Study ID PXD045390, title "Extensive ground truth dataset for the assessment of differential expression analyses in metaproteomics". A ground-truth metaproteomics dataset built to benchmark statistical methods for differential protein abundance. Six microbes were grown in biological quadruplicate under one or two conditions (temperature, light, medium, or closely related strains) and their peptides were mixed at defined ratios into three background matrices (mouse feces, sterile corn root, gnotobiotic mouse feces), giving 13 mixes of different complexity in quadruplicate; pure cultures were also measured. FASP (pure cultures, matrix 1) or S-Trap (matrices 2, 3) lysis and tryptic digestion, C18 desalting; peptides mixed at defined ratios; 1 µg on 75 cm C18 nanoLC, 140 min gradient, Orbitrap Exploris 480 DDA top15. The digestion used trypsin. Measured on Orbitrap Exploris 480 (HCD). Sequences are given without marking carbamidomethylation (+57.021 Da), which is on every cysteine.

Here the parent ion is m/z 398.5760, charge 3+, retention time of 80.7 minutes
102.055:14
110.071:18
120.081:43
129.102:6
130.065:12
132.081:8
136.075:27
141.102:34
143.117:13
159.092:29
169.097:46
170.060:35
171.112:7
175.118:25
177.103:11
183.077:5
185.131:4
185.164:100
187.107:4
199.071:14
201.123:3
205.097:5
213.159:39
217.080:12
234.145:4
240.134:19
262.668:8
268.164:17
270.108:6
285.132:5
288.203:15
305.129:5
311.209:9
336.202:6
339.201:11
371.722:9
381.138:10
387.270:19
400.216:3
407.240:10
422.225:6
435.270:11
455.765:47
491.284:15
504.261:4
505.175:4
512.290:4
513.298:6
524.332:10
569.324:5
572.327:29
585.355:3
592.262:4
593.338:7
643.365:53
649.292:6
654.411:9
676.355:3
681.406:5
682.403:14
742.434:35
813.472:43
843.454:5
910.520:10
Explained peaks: 175.118 -> y1, 288.203 -> y2, 435.270 -> y3, 572.327 -> y4, 643.365 -> y5, 742.434 -> y6, 371.722 -> y6(2+), 813.472 -> y7, 407.240 -> y7(2+), 910.520 -> y8, 455.765 -> y8(2+), 491.284 -> y9(2+), 213.159 -> b2, 185.164 -> a2, 141.102 -> AP-CO internal, 143.117 -> VA-CO internal, 169.097 -> AP internal, 171.112 -> VA internal, 240.134 -> APA internal, 268.164 -> VAP internal, 285.132 -> HF internal, 339.201 -> VAPA internal, 110.071 -> H immonium, 120.081 -> F immonium
Putative peptide: LVAPAVAHFLR, probability 0.99
Theoretical neutral mass: 1192.7081 Da
Matched intensity: 65%
Bond coverage: 9 of 10
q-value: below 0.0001
Residues the ladder does not order: L1-V2